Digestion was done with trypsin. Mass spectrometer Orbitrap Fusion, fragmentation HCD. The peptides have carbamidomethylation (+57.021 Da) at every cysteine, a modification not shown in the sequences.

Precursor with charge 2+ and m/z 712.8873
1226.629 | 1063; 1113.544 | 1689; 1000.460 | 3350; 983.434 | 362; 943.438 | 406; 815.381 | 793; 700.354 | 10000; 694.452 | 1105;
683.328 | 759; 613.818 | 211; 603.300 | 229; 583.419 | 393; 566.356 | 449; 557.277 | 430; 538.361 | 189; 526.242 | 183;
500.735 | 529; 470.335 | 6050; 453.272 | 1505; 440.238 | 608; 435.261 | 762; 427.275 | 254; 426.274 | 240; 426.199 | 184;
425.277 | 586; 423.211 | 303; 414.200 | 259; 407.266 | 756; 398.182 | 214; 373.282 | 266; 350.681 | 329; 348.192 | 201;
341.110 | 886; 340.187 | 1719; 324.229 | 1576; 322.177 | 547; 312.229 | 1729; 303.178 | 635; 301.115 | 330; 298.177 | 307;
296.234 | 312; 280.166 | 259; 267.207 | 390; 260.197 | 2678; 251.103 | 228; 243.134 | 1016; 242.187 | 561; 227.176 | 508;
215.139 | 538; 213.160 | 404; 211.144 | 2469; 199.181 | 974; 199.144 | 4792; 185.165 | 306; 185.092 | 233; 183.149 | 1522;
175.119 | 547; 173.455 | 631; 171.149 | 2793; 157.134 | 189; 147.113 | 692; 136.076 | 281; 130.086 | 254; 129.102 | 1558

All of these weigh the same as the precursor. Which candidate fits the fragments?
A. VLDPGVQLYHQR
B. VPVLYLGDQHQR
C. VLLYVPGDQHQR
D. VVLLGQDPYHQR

Chosen: D (VVLLGQDPYHQR). The counts of b and y ions that match are 5 for A, 4 for B, 5 for C and 15 for D.

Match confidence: high, 99%
Annotated peaks:
136.076 → immonium Y
171.149 → a2
175.119 → y1
185.165 → int VL-28
199.144 → b2
199.181 → int LL-28
213.160 → int VL
227.176 → int LL
301.115 → int GQD
303.178 → y2
312.229 → b3
398.182 → int PYH
414.200 → int LGQD
423.211 → y3-17
440.238 → y3
500.735 → y8^2+
526.242 → int PYHQ
557.277 → y9^2+
603.300 → y4
613.818 → y10^2+
683.328 → y5-17
700.354 → y5
815.381 → y6
943.438 → y7
983.434 → y8-17
1000.460 → y8
1113.544 → y9
1226.629 → y10